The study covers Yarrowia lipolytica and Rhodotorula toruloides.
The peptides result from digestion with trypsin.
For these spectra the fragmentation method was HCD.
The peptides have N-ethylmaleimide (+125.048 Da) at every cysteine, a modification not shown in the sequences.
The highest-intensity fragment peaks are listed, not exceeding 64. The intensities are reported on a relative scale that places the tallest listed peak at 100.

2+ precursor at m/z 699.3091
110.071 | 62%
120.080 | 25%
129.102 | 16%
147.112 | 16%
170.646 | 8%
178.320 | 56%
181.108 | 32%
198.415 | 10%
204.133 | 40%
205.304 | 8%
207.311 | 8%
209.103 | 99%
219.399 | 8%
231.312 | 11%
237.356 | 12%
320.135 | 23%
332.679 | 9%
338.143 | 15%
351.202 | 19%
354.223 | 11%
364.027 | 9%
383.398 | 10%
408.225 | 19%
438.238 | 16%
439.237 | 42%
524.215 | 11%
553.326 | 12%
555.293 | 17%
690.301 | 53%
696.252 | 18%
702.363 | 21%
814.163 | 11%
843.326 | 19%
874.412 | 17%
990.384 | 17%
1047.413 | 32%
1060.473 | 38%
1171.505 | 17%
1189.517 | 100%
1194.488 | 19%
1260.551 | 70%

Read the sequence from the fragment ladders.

Given a precursor m/z of 699.3091 and a charge of 2+, the neutral mass equals 1396.604 Da.

y ladder from the C-terminus, baseline water + proton = 19.018:
y1 147.112: +128.094 = K
y2 204.133: +57.021 = G
y3 351.202: +147.069 = F
y4 408.225: +57.023 = G
y5 555.293: +147.068 = F
y6 702.363: +147.070 = F
y8 874.412: +172.049 = a gap that could be D + G
y? 1060.473: +186.061 = a gap that could be W, or A + D, or E + G
y? 1189.517: +129.044 = E
y? 1260.551: +71.034 = A
The last y ion falls 137.06 short of MH+, which corresponds to H

Reading from the N-terminal end, the b series starts at a proton (1.007):
b2 209.103: +208.096 = a gap that could be A + H
b3 338.143: +129.040 = E
b? 524.215: +186.072 = a gap that could be W, or A + D, or E + G
b? 696.252: +172.037 = a gap that could be D + G
b? 843.326: +147.074 = F
b? 990.384: +147.058 = F
b? 1047.413: +57.029 = G
b? 1194.488: +147.075 = F
What remains between the final b ion and the whole peptide (MH+, less water)? 185.11 = a gap that could be G + K

Together the steps give HAE<gap 186.072><gap 172.037>FFGFGK, with each open stretch written as its mass.

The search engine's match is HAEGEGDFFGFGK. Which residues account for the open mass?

GE weighs 186.064, for the gap of 186.072.
GD weighs 172.048, for the gap of 172.037.
The whole peptide comes to 1396.605 Da, against 1396.604 measured.

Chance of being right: 99%
Identified fragments:
147.112: y(1)
204.133: y(2)
351.202: y(3)
408.225: y(4)
555.293: y(5)
702.363: y(6)
874.412: y(8)
1060.473: y(10)
1189.517: y(11)
1260.551: y(12)
209.103: b(2)
338.143: b(3)
524.215: b(5)
696.252: b(7)
843.326: b(8)
990.384: b(9)
1047.413: b(10)
1194.488: b(11)
129.102: y(1)-H2O
1171.505: y(11)-H2O
320.135: b(3)-H2O
181.108: a(2)
690.301: parent-H2O(2+)
110.071: imm(H)
120.080: imm(F)